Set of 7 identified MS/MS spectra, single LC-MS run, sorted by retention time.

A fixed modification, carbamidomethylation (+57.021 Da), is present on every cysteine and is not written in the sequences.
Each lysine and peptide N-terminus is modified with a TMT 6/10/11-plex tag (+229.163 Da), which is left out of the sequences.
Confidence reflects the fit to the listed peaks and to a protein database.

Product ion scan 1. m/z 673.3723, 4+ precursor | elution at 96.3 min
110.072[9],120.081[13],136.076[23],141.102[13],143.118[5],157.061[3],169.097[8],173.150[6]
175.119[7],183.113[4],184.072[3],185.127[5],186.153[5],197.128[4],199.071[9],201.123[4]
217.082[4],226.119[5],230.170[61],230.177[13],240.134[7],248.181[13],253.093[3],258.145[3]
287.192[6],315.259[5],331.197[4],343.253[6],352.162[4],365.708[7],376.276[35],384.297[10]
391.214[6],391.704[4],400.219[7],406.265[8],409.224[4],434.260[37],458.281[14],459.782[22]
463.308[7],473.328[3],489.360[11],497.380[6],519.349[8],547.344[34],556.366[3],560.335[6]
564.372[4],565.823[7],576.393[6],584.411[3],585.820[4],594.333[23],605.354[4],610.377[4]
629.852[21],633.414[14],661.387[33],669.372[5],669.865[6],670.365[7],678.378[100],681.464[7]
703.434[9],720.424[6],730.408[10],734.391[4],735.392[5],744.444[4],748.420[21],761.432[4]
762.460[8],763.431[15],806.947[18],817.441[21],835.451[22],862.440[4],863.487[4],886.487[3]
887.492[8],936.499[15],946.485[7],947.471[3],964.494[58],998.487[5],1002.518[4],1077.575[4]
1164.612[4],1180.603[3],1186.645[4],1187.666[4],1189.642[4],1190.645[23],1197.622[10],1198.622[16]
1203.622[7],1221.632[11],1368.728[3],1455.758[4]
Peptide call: GFLNSSELSGLPAGPDREGSLK picked at isotope +1
Probability correct: 99%
PTMs: only the fixed ones | Elemental formula: C112[13C]8H195N29[15N]2O38 | Share of listed intensity explained: 70% | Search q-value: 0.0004 | Protein's organism: Homo sapiens
Ion assignments: 120.08 -> Imm-F; 141.10 -> internal PA-CO; 169.10 -> internal PA; 183.11 -> internal LS-H2O; 199.07 -> internal SE-H2O; 201.12 -> internal LS; 217.08 -> internal SE; 226.12 -> internal PAG; 230.17 -> whole tag; 240.13 -> internal LSG-H2O; 258.15 -> internal LSG; 287.19 -> b_1; 376.28 -> y_1; 406.27 -> a_2; 434.26 -> b_2; 459.78 -> y_6++; 489.36 -> y_2; 519.35 -> a_3; 547.34 -> b_3; 565.82 -> y_8++; 576.39 -> y_3; 585.82 -> y_9-NH3++; 594.33 -> y_9++; 629.85 -> y_10++; 633.41 -> y_4; 661.39 -> b_4; 669.37 -> y_11-H2O++; 669.87 -> y_11-NH3++; 670.37 -> y_11-NH3++ M+1; 678.38 -> y_11++; 720.42 -> a_5; 730.41 -> b_5-H2O; 744.44 -> y_5-H2O; 748.42 -> b_5; 762.46 -> y_5; 763.43 -> y_13++; 806.95 -> y_14++; 817.44 -> b_6-H2O; 835.45 -> b_6; 863.49 -> y_15++; 936.50 -> a_7; 946.49 -> b_7-H2O; 947.47 -> b_7-NH3; 964.49 -> b_7; 1077.58 -> b_8; 1164.61 -> b_9; 1187.67 -> y_9; 1203.62 -> b_10-H2O; 1221.63 -> b_10

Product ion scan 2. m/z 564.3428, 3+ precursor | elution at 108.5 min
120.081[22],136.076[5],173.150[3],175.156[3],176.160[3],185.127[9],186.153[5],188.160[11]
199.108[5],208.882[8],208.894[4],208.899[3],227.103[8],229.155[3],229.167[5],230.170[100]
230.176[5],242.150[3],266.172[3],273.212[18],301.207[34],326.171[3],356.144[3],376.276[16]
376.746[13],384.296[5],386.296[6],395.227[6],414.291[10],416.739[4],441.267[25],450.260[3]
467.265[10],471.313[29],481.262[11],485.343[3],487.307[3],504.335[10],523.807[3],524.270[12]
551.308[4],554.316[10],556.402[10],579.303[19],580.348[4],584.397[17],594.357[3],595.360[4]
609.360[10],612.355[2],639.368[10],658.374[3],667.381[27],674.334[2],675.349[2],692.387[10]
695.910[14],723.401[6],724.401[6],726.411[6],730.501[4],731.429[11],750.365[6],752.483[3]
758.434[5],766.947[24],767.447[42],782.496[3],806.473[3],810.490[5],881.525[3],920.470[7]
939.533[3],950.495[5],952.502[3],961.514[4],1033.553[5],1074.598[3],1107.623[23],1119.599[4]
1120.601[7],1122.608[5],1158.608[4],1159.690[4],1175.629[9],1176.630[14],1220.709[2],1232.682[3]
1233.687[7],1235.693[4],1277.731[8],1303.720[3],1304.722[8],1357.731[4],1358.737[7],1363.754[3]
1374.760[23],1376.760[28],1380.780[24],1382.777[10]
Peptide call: AIGLPEELIQK plus a sodium ion in place of a proton (+21.982 Da), site not determined
Probability correct: 90%
Protein's organism: Homo sapiens
Ion assignments: 230.17 -> whole tag; 273.21 -> a_1; 301.21 -> b_1; 376.28 -> y_1; 386.30 -> a_2; 414.29 -> b_2; 441.27 -> y_5++; 471.31 -> b_3; 487.31 -> y_2-NH3; 504.34 -> y_2; 554.32 -> y_7++; 556.40 -> a_4; 584.40 -> b_4; 639.37 -> y_9++; 695.91 -> y_10++; 730.50 -> y_4; 782.50 -> a_6; 810.49 -> b_6; 881.53 -> y_5; 961.51 -> b_7; 1074.60 -> b_8; 1107.62 -> y_7; 1220.71 -> y_8; 1277.73 -> y_9

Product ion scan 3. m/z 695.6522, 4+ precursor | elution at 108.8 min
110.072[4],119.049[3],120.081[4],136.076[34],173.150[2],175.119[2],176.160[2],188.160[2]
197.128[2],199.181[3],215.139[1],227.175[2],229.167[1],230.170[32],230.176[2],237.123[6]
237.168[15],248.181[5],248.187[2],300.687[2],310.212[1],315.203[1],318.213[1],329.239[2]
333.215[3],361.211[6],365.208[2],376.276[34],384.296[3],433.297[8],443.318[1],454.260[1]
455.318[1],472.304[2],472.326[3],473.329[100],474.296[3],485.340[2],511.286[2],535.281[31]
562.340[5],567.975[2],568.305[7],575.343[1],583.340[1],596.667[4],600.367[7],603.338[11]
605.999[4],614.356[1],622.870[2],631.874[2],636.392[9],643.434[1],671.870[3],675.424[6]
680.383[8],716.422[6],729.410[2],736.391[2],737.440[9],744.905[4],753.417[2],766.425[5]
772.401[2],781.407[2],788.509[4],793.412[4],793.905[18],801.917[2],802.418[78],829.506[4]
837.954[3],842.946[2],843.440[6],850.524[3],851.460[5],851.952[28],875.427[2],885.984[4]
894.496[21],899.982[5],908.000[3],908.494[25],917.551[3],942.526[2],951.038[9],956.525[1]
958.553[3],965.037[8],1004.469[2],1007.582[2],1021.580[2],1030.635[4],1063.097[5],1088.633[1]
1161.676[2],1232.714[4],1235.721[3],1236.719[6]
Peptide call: VRDEFVIRDEDVIILTYPK picked at isotope +1
Probability correct: 99%
PTMs: only the fixed ones | Elemental formula: C122[13C]8H210N28[15N]2O36 | Share of listed intensity explained: 71% | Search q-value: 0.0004 | Protein's organism: Homo sapiens
Ion assignments: 120.08 -> Imm-F; 136.08 -> Imm-Y; 197.13 -> internal LT-H2O; 199.18 -> internal II-CO; 215.14 -> internal LT; 227.18 -> internal II; 230.17 -> whole tag; 237.17 -> y_2++; 300.69 -> b_3++; 329.24 -> b_1; 365.21 -> b_4++; 376.28 -> y_1; 455.32 -> y_2-H2O; 473.33 -> y_2; 485.34 -> b_2; 535.28 -> b_11+++; 568.31 -> b_12+++; 583.34 -> b_3-NH3; 600.37 -> b_3; 606.00 -> b_13+++; 614.36 -> b_8-NH3++; 622.87 -> b_8++; 636.39 -> y_3; 671.87 -> b_9-NH3++; 680.38 -> b_9++; 729.41 -> b_4; 736.39 -> b_10-NH3++; 737.44 -> y_4; 744.91 -> b_10++; 793.41 -> b_11-H2O++; 793.91 -> b_11-NH3++; 802.42 -> b_11++; 842.95 -> b_12-H2O++; 843.44 -> b_12-NH3++; 850.52 -> y_5; 851.95 -> b_12++; 899.98 -> b_13-NH3++; 908.49 -> b_13++; 956.53 -> b_14-NH3++; 965.04 -> b_14++; 1021.58 -> b_15++; 1063.10 -> b_16-H2O++; 1088.63 -> b_7

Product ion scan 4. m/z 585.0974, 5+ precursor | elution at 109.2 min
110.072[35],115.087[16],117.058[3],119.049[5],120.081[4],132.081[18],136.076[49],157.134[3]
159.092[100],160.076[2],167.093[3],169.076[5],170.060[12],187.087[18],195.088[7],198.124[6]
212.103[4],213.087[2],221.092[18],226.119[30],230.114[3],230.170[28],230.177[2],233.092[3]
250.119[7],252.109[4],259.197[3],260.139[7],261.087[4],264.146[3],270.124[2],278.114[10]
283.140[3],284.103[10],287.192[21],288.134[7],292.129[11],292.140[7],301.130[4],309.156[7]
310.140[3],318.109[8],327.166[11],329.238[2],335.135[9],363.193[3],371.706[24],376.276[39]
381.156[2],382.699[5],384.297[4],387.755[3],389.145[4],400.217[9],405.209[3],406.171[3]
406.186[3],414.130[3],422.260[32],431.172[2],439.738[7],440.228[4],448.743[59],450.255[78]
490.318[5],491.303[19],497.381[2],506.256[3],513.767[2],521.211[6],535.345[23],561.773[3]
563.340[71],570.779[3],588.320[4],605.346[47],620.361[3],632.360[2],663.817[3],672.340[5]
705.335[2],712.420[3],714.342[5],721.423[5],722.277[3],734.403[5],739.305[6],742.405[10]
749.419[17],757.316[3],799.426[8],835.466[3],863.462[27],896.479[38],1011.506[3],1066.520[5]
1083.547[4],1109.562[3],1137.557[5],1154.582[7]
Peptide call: GYIWNYGAIPQTWEDPGHNDK picked at isotope +2
Probability correct: 99%
PTMs: only the fixed ones | Elemental formula: C129[13C]8H193N31[15N]2O38 | Share of listed intensity explained: 84% | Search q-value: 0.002 | Protein's organism: Homo sapiens
Ion assignments: 110.07 -> Imm-H; 136.08 -> Imm-Y; 159.09 -> Imm-W; 167.09 -> internal GH-CO; 195.09 -> internal GH; 198.12 -> internal PQ-CO; 212.10 -> internal QT-H2O; 213.09 -> internal DP; 221.09 -> internal YG; 226.12 -> internal PQ; 230.11 -> internal QT; 230.17 -> whole tag; 250.12 -> internal NY-CO; 252.11 -> internal HN; 259.20 -> a_1; 260.14 -> internal TW-CO; 270.12 -> internal TW-H2O; 278.11 -> internal NY; 287.19 -> b_1; 288.13 -> internal TW; 292.13 -> internal YGA; 292.14 -> internal PGH; 301.13 -> internal WN; 309.16 -> internal PQT-H2O; 327.17 -> internal PQT; 335.14 -> internal NYG; 363.19 -> y_4-NH3++; 371.71 -> y_4++; 376.28 -> y_1; 400.22 -> y_5++; 406.17 -> internal NYGA; 406.19 -> internal PGHN; 422.26 -> a_2; 439.74 -> y_6-H2O++; 440.23 -> y_6-NH3++; 448.74 -> y_6++; 450.26 -> b_2; 491.30 -> y_2; 506.26 -> y_7++; 521.21 -> internal WNYG; 535.35 -> a_3; 561.77 -> y_8-H2O++; 563.34 -> b_3; 570.78 -> y_8++; 588.32 -> y_3-NH3; 605.35 -> y_3; 663.82 -> y_9++; 705.34 -> y_10-H2O++; 714.34 -> y_10++; 721.42 -> a_4; 742.41 -> y_4; 749.42 -> b_4; 757.32 -> internal PQTWED; 799.43 -> y_5; 835.47 -> a_5; 863.46 -> b_5; 896.48 -> y_6; 1011.51 -> y_7; 1066.52 -> b_7-NH3; 1083.55 -> b_7; 1137.56 -> b_8-NH3; 1154.58 -> b_8

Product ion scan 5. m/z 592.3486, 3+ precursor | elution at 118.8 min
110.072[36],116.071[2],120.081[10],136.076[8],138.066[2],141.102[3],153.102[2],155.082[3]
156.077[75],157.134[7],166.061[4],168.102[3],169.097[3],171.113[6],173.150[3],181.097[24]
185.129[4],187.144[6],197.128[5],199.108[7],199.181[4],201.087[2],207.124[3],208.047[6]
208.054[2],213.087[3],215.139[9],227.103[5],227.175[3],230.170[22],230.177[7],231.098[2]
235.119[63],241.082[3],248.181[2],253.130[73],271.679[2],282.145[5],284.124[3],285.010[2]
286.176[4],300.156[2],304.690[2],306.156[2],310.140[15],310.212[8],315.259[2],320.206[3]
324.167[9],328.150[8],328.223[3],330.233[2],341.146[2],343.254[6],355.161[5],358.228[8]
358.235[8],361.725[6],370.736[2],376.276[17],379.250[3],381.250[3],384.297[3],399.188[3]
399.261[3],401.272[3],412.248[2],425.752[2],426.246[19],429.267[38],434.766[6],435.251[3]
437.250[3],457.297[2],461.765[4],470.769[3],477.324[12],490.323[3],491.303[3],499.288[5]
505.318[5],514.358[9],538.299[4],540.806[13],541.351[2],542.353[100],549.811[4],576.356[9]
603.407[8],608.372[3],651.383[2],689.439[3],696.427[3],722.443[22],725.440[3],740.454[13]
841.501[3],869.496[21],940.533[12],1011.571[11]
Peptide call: QALPTEAAILTLAPH
Probability correct: 99%
PTMs: only the fixed ones | Elemental formula: C78[13C]4H136N19[15N]O23 | Share of listed intensity explained: 72% | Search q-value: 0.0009 | Protein's organism: Homo sapiens
Ion assignments: 110.07 -> Imm-H; 138.07 -> y_1-H2O; 141.10 -> internal AP-CO; 156.08 -> y_1; 157.13 -> internal AL-CO; 169.10 -> internal AP; 171.11 -> internal PT-CO; 181.10 -> internal PT-H2O; 185.13 -> internal AL; 187.14 -> internal LT-CO; 197.13 -> internal LT-H2O; 199.11 -> internal PT; 199.18 -> internal IL-CO; 201.09 -> internal EA; 213.09 -> internal TE-H2O; 215.14 -> internal LT; 227.18 -> internal IL; 230.17 -> whole tag; 231.10 -> internal TE; 235.12 -> y_2-H2O; 253.13 -> y_2; 286.18 -> internal TLA; 306.16 -> y_3-H2O; 310.14 -> internal PTE-H2O; 310.21 -> internal ILT-H2O; 324.17 -> y_3; 328.15 -> internal PTE; 328.22 -> internal ILT; 330.23 -> a_1; 358.23 -> b_1; 399.19 -> internal PTEA; 399.26 -> internal AILT; 401.27 -> a_2; 429.27 -> b_2; 437.25 -> y_4; 514.36 -> a_3; 538.30 -> y_5; 542.35 -> b_3; 651.38 -> y_6; 722.44 -> b_5-H2O; 740.45 -> b_5; 841.50 -> a_6; 869.50 -> b_6; 940.53 -> b_7; 1011.57 -> b_8

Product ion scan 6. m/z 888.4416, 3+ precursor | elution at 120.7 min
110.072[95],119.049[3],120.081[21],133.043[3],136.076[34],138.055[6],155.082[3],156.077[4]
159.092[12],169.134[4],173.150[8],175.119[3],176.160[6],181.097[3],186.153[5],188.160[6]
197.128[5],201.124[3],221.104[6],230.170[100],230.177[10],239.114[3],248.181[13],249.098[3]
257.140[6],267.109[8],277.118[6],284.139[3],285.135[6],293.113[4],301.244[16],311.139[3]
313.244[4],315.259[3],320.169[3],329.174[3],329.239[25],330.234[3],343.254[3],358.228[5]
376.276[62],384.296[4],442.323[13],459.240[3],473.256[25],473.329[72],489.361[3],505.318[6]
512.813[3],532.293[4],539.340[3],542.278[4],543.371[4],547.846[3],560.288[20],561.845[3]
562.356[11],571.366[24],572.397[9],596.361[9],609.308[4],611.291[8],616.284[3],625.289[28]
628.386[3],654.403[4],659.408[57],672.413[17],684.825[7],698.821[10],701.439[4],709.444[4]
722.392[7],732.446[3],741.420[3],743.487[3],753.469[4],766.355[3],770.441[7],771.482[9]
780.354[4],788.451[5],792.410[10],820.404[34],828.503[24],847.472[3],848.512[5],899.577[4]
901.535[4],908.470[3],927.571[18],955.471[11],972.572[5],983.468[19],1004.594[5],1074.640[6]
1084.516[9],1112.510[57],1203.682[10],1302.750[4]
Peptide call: QDSPYYEHFYMALEPWK picked at isotope +1
Probability correct: 99%
PTMs: only the fixed ones | Elemental formula: C121[13C]8H178N24[15N]2O33S | Share of listed intensity explained: 59% | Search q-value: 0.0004 | Protein's organism: Homo sapiens
Ion assignments: 110.07 -> Imm-H; 120.08 -> Imm-F; 136.08 -> Imm-Y; 159.09 -> Imm-W; 230.17 -> whole tag; 239.11 -> internal EH-CO; 249.10 -> internal EH-H2O; 257.14 -> internal HF-CO; 267.11 -> internal EH; 284.14 -> internal PW; 285.14 -> internal HF; 293.11 -> internal YE; 311.14 -> internal FY; 330.23 -> a_1; 358.23 -> b_1; 376.28 -> y_1; 473.26 -> b_2; 532.29 -> a_3; 542.28 -> b_3-H2O; 560.29 -> b_3; 562.36 -> y_2; 616.28 -> b_8-H2O++; 625.29 -> b_8++; 659.41 -> y_3; 698.82 -> b_9++; 770.44 -> y_4-H2O; 780.35 -> b_10++; 788.45 -> y_4; 792.41 -> a_5; 820.40 -> b_5; 901.54 -> y_5; 955.47 -> a_6; 972.57 -> y_6; 983.47 -> b_6; 1084.52 -> a_7; 1112.51 -> b_7

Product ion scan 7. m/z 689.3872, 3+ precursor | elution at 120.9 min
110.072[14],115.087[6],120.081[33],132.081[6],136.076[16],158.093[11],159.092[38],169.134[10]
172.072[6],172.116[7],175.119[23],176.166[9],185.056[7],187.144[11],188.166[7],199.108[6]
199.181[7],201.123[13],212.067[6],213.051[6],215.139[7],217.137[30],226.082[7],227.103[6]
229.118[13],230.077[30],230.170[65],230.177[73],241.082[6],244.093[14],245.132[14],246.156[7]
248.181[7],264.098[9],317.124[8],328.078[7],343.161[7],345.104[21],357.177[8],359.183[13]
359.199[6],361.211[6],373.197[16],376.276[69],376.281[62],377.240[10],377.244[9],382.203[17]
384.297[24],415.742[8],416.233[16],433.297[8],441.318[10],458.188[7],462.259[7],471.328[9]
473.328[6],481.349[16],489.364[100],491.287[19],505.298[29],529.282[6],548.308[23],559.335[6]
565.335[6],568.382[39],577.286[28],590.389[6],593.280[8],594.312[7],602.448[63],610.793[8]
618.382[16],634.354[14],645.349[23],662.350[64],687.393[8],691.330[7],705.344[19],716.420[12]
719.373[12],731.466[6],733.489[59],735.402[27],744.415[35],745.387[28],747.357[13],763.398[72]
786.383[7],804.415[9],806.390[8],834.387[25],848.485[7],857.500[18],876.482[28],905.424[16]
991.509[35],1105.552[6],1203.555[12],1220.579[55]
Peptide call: FNGNTLDNDIMLIK
Probability correct: 99%
PTMs: only the fixed ones | Elemental formula: C86[13C]8H154N20[15N]2O27S | Share of listed intensity explained: 44% | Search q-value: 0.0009 | Protein's organism: Sus scrofa
Ion assignments: 120.08 -> Imm-F; 230.17 -> whole tag; 343.16 -> internal LDN; 345.10 -> internal DND; 376.28 -> y_1; 377.24 -> b_1; 458.19 -> internal LDND; 489.36 -> y_2; 491.29 -> b_2; 548.31 -> b_3; 602.45 -> y_3; 634.35 -> a_4; 662.35 -> b_4; 733.49 -> y_4; 735.40 -> a_5; 745.39 -> b_5-H2O; 763.40 -> b_5; 848.49 -> a_6; 876.48 -> b_6; 991.51 -> b_7; 1105.55 -> b_8; 1203.56 -> b_9-NH3; 1220.58 -> b_9

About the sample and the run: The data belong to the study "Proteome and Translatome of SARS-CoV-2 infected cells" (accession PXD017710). The sample under study is from Homo sapiens. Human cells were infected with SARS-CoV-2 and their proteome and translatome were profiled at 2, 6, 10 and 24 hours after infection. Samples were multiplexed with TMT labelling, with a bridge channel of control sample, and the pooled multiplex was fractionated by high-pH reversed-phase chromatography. Sample conditions: run type: fraction series; material: cells; fraction: 5. The sample was digested using trypsin. Recorded with HCD fragmentation (instrument: Q Exactive HF).